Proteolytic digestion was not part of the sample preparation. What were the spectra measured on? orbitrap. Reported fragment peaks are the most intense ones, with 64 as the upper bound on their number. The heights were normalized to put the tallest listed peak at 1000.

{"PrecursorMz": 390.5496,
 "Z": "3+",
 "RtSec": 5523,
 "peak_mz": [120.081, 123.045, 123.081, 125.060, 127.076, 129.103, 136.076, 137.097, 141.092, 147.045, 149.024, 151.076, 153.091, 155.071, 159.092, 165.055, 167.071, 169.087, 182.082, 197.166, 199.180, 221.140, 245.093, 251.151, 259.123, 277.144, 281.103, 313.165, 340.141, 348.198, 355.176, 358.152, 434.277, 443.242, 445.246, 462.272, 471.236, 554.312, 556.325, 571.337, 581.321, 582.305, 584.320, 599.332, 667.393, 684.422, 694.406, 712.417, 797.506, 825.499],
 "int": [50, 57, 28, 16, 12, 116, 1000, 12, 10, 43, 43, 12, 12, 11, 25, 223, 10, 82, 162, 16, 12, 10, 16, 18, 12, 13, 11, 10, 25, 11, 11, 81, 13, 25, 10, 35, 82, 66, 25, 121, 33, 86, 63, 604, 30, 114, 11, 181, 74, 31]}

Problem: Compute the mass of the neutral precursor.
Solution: From (m/z − 1.00728) × 3 we get 1168.627 Da.

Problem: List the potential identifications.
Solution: KIGYHLLYY, near certain, 99%

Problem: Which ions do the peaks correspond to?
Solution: y1 = 182.08 | b4 = 462.27 | b5 = 599.33 | b6 = 712.42 | b7 = 825.50 | b4-17 = 445.25 | b5-18 = 581.32 | b5-17 = 582.31 | b6-18 = 694.41 | b6-17^2 = 348.20 | a4 = 434.28 | a5 = 571.34 | a6 = 684.42 | a7 = 797.51 | internal HL = 251.15 | internal GYH = 358.15 | internal IGYH = 471.24 | imm(Y) = 136.08

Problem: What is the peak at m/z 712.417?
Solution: m/z 712.417 is identified as b6, representing the first 6 residues (KIGYHL), charge 1+.

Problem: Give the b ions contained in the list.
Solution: b4, b5, b6 and b7.